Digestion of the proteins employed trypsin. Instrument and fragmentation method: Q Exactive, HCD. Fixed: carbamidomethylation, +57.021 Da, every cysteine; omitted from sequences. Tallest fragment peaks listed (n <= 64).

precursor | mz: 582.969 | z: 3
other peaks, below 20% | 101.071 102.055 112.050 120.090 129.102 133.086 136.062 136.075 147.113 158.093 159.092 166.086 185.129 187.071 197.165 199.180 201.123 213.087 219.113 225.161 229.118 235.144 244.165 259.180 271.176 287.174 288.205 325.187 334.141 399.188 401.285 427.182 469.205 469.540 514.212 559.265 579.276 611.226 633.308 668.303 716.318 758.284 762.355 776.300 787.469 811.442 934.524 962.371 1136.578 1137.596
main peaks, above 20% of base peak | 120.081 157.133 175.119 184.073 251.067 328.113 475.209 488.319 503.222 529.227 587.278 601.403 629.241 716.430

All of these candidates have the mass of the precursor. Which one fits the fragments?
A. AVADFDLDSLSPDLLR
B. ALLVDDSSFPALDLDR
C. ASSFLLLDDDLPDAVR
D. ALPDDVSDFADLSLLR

D

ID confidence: 0.99
Interpreted peaks:
120.081,imm. F
157.133,a2
158.093,y1-NH3
175.119,y1
185.129,b2
271.176,y2-NH3
288.205,y2
328.113,int(PDD)
334.141,int(DFA)
401.285,y3
427.182,int(PDDV)
488.319,y4
514.212,int(PDDVS)
601.403,y5
629.241,int(PDDVSD)
716.430,y6
787.469,y7
934.524,y8
1136.578,y10